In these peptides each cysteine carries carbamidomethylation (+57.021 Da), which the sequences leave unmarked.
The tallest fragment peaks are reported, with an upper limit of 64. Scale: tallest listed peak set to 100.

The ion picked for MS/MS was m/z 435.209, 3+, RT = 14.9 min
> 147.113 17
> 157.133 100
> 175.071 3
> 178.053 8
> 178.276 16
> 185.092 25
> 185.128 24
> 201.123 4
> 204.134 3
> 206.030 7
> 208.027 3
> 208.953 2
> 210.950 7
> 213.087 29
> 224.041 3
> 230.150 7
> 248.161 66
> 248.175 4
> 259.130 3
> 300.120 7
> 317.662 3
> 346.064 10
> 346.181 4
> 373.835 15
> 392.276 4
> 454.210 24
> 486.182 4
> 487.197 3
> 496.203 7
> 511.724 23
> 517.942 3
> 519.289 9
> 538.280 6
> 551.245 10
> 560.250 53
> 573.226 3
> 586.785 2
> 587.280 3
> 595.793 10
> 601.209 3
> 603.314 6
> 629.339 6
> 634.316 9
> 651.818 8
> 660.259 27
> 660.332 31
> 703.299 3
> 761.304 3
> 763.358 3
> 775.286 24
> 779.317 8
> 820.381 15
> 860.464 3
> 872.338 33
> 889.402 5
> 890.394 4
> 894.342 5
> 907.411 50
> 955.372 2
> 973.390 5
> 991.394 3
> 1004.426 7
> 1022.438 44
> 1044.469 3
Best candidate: ALPDSGEDRDTK
How sure: almost certain
Modifications: none
Molecular formula: C52H86N16O23
Calculated mass: 1302.6052 Da
Bonds covered: 9 of 11
Protein match: Striatin (STRN, O43815)
Organism: Homo sapiens
Neutral mass: 1302.605 Da
Order taken from the database: A1-L2, R9-D10
Explained peaks: 147.113 (y1), 157.133 (a2), 185.092 (int(PD-CO)), 185.128 (b2), 213.087 (int(PD)), 230.150 (y2-H2O), 248.161 (y2), 300.120 (int(PDS)), 317.662 (y5^2+), 373.835 (y10^3+), 454.210 (y8^2+), 486.182 (int(PDSGE)), 511.724 (y9^2+), 519.289 (y4), 551.245 (y10-H2O^2+), 560.250 (y10^2+), 601.209 (int(PDSGED)), 634.316 (y5), 763.358 (y6), 820.381 (y7), 889.402 (y8-H2O), 890.394 (y8-NH3), 907.411 (y8), 1004.426 (y9-H2O), 1022.438 (y9)

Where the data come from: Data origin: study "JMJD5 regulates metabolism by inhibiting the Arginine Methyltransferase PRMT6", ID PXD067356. Organisms in this study: Homo sapiens and Mus musculus. Sample conditions: genotype: JMJD5 wild type. Digestion of the proteins employed trypsin. The spectra come from Orbitrap Fusion Lumos, and fragmentation was by HCD.